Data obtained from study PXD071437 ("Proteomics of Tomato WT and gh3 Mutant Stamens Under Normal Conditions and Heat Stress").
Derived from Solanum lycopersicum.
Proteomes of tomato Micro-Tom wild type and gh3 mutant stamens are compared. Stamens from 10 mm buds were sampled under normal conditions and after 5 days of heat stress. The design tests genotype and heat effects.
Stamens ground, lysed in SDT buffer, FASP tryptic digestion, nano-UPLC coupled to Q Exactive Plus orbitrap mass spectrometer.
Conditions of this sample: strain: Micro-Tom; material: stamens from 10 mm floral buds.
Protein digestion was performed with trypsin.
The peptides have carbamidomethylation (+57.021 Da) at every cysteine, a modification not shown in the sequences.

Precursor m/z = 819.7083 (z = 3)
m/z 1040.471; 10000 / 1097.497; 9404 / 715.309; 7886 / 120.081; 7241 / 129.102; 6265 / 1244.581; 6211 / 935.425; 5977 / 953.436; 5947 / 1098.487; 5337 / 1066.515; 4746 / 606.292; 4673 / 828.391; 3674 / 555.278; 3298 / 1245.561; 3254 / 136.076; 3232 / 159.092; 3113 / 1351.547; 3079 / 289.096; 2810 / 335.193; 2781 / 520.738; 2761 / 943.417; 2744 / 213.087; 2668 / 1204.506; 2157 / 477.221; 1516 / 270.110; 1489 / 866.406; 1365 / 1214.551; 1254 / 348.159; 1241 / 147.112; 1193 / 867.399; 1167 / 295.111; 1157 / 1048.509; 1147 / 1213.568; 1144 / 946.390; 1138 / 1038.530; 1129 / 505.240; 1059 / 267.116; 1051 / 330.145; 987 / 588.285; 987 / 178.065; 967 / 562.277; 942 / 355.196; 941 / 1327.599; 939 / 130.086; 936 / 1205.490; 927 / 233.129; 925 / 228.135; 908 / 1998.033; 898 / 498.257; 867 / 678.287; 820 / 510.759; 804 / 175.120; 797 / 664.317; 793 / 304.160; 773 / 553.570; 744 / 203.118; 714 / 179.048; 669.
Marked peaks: 147.112 = y1 +K; 335.193 = y3 +ST; 498.257 = y4 +Y; 555.278 = y5 +G; 715.309 = y6 +C; 828.391 = y7 +I; 943.417 = y8 +D; 1040.471 = y9 +P; 520.738 = y9++; 1097.497 = y10 +G; 505.240 = b5; 606.292 = b6 +T; 866.406 = b8 +PY; 953.436 = b9 +S; 477.221 = b9++; 1066.515 = b10 +I; 1213.568 = b11 +M(ox); 129.102 = y1-H2O; 130.086 = y1-NH3; 159.092 = y3-H2O++; 1327.599 = y12-CH4SO; 588.285 = b6-H2O; 935.425 = b9-H2O; 1048.509 = b10-H2O; 1038.530 = a10; 213.087 = int(PD); 267.116 = int(M(ox)F-CO); 270.110 = int(GPD); 295.111 = int(M(ox)F); 348.159 = int(SIM(ox)); 120.081 = immonium F; 136.076 = immonium Y
Proposed peptide: KFGGDTPYSIM(ox)FGPDICGYSTK (0.99)
Modified residues: oxidation on M11
Chemical formula: C110H161N25O35S2
Theoretical neutral mass: 2456.1028 Da
Backbone bonds with an ion: 15 of 21
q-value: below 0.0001
Protein: Calreticulin (A0A3Q7ENN1)
Protein positions: 129-150
Species: Solanum lycopersicum
Measured neutral mass: 2456.103 Da
Stretches of unproven order: K1-D5, P7-Y8, S20-T21